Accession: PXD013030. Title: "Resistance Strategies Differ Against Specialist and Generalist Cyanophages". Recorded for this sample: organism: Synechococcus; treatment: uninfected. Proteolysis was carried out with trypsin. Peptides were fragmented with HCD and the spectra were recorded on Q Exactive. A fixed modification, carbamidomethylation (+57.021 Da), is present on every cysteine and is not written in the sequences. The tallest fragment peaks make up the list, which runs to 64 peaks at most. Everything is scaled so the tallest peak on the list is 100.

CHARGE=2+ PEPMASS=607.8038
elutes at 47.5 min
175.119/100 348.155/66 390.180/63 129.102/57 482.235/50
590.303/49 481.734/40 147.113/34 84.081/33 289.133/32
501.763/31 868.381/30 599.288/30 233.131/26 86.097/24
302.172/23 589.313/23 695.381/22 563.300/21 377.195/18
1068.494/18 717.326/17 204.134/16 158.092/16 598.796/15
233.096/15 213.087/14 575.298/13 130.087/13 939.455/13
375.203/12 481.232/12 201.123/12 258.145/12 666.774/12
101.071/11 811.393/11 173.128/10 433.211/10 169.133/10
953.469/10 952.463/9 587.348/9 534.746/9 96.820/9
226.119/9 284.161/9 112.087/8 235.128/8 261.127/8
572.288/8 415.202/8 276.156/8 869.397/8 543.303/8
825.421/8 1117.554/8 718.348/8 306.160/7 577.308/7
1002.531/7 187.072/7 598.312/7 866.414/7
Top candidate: PDELRAEQEK (very strong, 99%)
Mods: none
Theoretical neutral mass: 1213.5939 Da
Error: -0.7 ppm
Backbone bonds with an ion: 6 of 9
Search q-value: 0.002
Observed mass: 1213.593 Da
Cleavage: one end was not made by the enzyme
Stretches of unproven order: E3-R5, A6-E7
Ions assigned:
immonium K-17	84.081
immonium L/I	86.097
immonium Q	101.071
immonium R-17	112.087
y1-18	129.102
y1-17	130.087
y1	147.113
b2	213.087
y2-18	258.145
y2	276.156
b5^2+	306.160
y8^2+	501.763
b9^2+	534.746
prec-18^2+	598.796
prec-17^2+	599.288
b7	811.393
b8	939.455
y8	1002.531
b9	1068.494
y9	1117.554